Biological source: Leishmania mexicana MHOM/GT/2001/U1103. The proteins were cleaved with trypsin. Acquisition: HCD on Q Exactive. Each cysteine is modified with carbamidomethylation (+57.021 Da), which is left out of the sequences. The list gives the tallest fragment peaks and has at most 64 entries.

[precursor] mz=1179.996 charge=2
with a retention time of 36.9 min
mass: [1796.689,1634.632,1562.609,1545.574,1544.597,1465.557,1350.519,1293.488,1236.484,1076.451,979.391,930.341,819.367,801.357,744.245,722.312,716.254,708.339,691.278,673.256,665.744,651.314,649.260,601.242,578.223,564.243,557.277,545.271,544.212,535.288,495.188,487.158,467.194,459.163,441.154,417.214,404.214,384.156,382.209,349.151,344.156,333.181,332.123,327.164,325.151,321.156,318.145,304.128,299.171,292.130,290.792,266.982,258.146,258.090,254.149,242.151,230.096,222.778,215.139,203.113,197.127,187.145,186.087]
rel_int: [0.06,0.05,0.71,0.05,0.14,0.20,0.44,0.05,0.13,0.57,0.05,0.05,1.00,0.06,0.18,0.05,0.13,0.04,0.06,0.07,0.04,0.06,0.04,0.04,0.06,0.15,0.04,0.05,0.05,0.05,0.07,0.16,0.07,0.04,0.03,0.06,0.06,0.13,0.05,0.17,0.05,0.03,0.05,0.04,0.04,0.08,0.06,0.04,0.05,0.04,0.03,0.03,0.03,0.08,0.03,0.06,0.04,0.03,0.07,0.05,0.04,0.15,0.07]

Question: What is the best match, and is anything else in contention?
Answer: {"TLQGYYAPN[+0.9840]GGCPCPGTCGAEK": "firm, 99%"}

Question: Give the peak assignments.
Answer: internal-QG 186.087 | a(2) 187.145 | b(2)-H2O 197.127 | b(2) 215.139 | internal-CP-CO 230.096 | internal-LQ 242.151 | internal-CP 258.090 | y(2)-H2O 258.146 | internal-LQG 299.171 | internal-QGY 349.151 | b(4)-H2O 382.209 | internal-GYY 384.156 | y(4) 404.214 | internal-PN[+0.9840]GGC 487.158 | b(5)-H2O 545.271 | y(5) 564.243 | b(6)-H2O 708.339 | y(7) 722.312 | y(8)-H2O 801.357 | y(8) 819.367 | y(9) 979.391 | y(10) 1076.451 | y(11) 1236.484 | y(12) 1293.488 | y(13) 1350.519 | y(14) 1465.557 | y(15)-H2O 1544.597 | y(15)-NH3 1545.574 | y(15) 1562.609 | y(17) 1796.689

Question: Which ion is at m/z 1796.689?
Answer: m/z 1796.689: y(17), the last 17 residues (YAPNGGCPCPGTCGAEK), charge 1+.